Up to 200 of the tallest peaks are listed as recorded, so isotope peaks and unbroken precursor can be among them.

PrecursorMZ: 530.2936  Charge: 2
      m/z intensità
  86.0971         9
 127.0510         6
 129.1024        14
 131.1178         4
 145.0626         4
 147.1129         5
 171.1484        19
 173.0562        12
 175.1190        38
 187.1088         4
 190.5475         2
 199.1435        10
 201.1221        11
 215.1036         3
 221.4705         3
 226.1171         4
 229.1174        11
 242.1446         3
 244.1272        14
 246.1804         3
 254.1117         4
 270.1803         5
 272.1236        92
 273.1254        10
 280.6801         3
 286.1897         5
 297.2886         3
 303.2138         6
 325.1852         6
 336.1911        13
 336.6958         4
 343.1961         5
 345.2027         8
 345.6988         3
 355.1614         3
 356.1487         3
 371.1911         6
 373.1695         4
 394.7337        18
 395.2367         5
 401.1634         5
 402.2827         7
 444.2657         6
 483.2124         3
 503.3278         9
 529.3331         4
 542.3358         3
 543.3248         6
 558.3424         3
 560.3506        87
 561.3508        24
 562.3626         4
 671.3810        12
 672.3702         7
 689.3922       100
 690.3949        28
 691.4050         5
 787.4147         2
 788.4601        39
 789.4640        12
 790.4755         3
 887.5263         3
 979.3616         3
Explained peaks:
145.06,a2
171.15,internal-VV-28
173.06,b2
175.12,y1
187.11,internal-DV-28
199.14,internal-VV
201.12,internal-TV
215.10,internal-DV
229.12,internal-VE
244.13,a3
254.11,b3-18
272.12,b3
273.13,b3 13C
280.68,y5(2+)
286.19,y2-17
303.21,y2
336.19,y6-18(2+)
336.70,y6-18(2+) 13C
343.20,a4
345.20,y6(2+)
371.19,b4
394.73,y7(2+)
395.24,y7(2+) 13C
402.28,y3
444.27,y8(2+)
503.33,y4
542.34,y5-18
543.32,y5-17
560.35,y5
561.35,y5 13C
671.38,y6-18
672.37,y6-17
689.39,y6
690.39,y6 13C
788.46,y7
789.46,y7 13C
887.53,y8
Call: GDVVEGTVKR (confidence 99%)
Formula: C44H78N14O16; Intensity explained: 85%; Bond coverage: 8 of 9; Source protein: Small ribosomal subunit protein bS1 (rpsA, Q8CWR9); Location: 279-288; Species: Streptococcus pneumoniae; Observed mass: 1058.573 Da; Stretches of unproven order: G1-D2

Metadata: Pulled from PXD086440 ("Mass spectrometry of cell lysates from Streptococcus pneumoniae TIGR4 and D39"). Species in the dataset: Streptococcus pneumoniae TIGR4 and Streptococcus pneumoniae D39. The sample: strain: D39; genotype: wild type; material: cell lysate; extract: size-exclusion fractions 4-5, >10 kDa, SDS-PAGE band. Digest: trypsin. Mass spectrometer: Q Exactive HF.